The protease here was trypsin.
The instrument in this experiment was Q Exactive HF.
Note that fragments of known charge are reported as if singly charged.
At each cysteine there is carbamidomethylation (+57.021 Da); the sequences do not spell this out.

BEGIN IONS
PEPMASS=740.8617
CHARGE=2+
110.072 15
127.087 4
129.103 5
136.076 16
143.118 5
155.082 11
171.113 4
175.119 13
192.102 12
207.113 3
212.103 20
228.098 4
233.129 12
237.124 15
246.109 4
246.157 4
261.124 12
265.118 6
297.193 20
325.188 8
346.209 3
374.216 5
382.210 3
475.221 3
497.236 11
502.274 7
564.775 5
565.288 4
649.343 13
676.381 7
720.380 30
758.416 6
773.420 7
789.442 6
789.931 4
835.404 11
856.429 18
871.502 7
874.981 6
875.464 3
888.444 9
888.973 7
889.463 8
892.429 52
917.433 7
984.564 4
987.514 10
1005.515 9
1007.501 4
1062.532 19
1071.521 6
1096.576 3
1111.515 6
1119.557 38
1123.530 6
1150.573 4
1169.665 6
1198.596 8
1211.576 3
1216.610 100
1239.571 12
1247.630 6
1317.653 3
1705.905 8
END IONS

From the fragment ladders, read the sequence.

Given a precursor m/z of 740.8617 and a charge of 2+, the neutral mass equals 1479.709 Da.

The y series is read from the C-terminus and starts from water plus a proton (19.018):
y1 175.119: +156.101 = R
y2 246.157: +71.038 = A
y3 374.216: +128.059 = Q
y4 502.274: +128.058 = Q
y5 649.343: +147.069 = F
y6 720.380: +71.037 = A
y7 835.404: +115.024 = D
y8 892.429: +57.025 = G
y9 1005.515: +113.086 = L/I
y10 1062.532: +57.017 = G
y11 1119.557: +57.025 = G
y12 1216.610: +97.053 = P
y13 1317.653: +101.043 = T
The last y ion falls 163.06 short of MH+, which corresponds to Y

So the match is YTPGGLGDAFQQAR, and its mass works out to 1479.711 Da. These steps cannot tell L from I.

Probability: 0.99
Fragment annotation:
1216.610  y12
892.429  y8
1119.557  y11
720.380  y6
212.103  int. PGG
1062.532  y10
136.076  imm(Y)
237.124  a2
175.119  y1
649.343  y5
497.236  int. PGGLGD
835.404  y7
155.082  int. PG
1005.515  y9
1198.596  y12-18
325.188  int. PGGL
502.274  y4
265.118  b2
143.118  int. GL-28
374.216  y3
127.087  int. PG-28
171.113  int. GL
246.157  y2
1317.653  y13
382.210  int. PGGLG